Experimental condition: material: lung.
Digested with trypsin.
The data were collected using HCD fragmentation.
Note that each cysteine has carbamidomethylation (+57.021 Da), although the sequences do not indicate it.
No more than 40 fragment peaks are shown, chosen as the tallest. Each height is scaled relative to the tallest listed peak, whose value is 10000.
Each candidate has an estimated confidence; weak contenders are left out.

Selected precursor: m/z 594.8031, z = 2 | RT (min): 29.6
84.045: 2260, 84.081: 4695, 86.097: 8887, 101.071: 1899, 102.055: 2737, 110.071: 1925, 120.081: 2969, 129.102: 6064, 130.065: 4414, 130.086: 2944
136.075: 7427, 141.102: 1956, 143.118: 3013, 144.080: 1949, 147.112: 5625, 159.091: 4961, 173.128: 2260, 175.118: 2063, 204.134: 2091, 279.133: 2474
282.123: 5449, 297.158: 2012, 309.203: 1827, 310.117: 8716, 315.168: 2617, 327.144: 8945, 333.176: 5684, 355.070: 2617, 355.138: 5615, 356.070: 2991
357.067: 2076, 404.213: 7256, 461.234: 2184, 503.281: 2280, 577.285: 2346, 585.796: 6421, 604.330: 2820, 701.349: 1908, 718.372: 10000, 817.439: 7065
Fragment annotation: none made
Best match: unassigned